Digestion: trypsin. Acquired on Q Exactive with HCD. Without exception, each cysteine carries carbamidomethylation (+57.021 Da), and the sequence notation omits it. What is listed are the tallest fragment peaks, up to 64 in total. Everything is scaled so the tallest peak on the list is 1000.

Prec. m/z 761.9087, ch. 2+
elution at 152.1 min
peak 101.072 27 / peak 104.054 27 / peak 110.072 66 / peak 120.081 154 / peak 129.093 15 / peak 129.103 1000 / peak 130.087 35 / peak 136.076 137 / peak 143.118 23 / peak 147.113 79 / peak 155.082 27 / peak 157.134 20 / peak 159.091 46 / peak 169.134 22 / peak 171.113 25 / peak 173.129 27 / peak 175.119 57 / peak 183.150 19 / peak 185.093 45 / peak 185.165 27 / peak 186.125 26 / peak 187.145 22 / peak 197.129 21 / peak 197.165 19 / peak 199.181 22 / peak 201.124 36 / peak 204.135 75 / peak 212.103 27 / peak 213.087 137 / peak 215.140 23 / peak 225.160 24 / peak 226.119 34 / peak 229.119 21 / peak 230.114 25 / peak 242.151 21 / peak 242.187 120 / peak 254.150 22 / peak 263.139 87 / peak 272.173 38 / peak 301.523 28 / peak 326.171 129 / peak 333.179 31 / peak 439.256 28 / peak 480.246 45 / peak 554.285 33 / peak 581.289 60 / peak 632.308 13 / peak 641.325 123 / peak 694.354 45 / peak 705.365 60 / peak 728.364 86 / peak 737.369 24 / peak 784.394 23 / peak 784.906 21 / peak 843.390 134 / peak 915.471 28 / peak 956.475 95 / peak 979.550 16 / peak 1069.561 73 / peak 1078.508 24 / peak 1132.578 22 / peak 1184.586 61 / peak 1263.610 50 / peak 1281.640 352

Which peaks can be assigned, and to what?
147.113  y1+ +K
204.135  y2+ +G
333.179  y3+ +E
480.246  y4+ +F
581.289  y5+ +T
728.364  y6+ +F
843.390  y7+ +D
956.475  y8+ +I
1069.561  y9+ +L
1184.586  y10+ +D
1281.640  y11+ +P
641.325  y11++
705.365  y12++ +K
242.187  b2+ +LK
129.103  y1-H2O+
130.087  y1-NH3+
186.125  y2-H2O+
225.160  b2-NH3+
326.171  int(PDL)
439.256  int(PDLI)
554.285  int(PDLID)
120.081  F immonium

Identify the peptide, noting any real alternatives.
{"LKPDLIDFTFEGK": "90%", "LKPDLLDFTFEGK": "10%"}
Mass alone cannot separate the I and L versions.

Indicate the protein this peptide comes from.
Aminopeptidase (NPEPPS, A0A8V0ZZ05, Gallus gallus), residues 23 to 35 (not unique: other genes encoding it, 10).

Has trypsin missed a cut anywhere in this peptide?
Missed cleavages: none.

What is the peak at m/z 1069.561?
Assignment for m/z 1069.561: y9+, i.e. the last 9 residues (LIDFTFEGK), charge 1+.